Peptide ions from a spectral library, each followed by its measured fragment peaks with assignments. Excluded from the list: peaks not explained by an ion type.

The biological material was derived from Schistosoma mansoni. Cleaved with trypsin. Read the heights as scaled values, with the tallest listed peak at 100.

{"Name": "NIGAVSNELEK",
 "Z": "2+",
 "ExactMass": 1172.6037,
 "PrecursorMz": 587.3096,
 "MZ": [84.044, 84.081, 86.097, 87.056, 102.055, 129.102, 130.086, 147.113, 200.139, 202.083, 211.108, 228.134, 244.093, 258.145, 268.129, 276.156, 285.156, 315.166, 331.125, 338.183, 339.166, 356.193, 357.177, 389.239, 444.210, 518.282, 632.326, 719.357, 818.427, 889.458, 946.484],
 "I": [1, 7, 52, 6, 1, 6, 2, 5, 100, 1, 4, 26, 2, 4, 2, 5, 7, 1, 6, 2, 2, 3, 2, 9, 3, 4, 5, 33, 18, 8, 100],
 "ann": ["Imm-E-H2O", "Imm-K-NH3", "Imm-L/I", "a1+", "Imm-E", "y1-H2O+", "y1-NH3+", "y1+", "a2+", "internal SN", "b2-NH3+", "b2+", "internal NE", "y2-H2O+", "b3-NH3+", "y2+", "b3+", "internal GAVS", "internal SNE", "b4-H2O+", "b4-NH3+", "b4+", "internal NEL", "y3+", "internal SNEL", "y4+", "y5+", "y6+", "y7+", "y8+", "y9+"]}
How sure: 0.99